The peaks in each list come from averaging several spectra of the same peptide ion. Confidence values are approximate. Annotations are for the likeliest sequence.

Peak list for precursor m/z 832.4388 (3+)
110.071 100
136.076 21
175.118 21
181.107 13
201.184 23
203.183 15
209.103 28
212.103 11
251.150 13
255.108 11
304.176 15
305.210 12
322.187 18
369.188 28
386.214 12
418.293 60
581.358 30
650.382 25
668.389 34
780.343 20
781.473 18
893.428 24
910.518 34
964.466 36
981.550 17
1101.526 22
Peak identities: imm(H) = 110.071, imm(Y) = 136.076, y(1) = 175.118, internal HA-CO = 181.107, internal HA = 209.103, internal PN = 212.103, internal IH = 251.150, tag ion = 305.210, internal IHA = 322.187, y(3)-NH3 = 369.188, y(3) = 386.214, b(1) = 418.293, b(2) = 581.358, b(3)-H2O = 650.382, b(3) = 668.389, y(6) = 780.343, b(4) = 781.473, y(7) = 893.428, b(5) = 910.518, y(8) = 964.466, b(6) = 981.550, y(9) = 1101.526
Candidates, best first:
#1 (+304.21)-LYSLEANSVIHALC(+57.02)FSPNR - very strong
Molecular formula: C104[13C]7H175N30[15N]O32S; Calculated mass: 2494.2945 Da; Intensity explained: 90%; Bonds covered: 12 of 18; Protein's organism: Arabidopsis thaliana

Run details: This sample is of Arabidopsis thaliana origin. Fragmentation = HCD.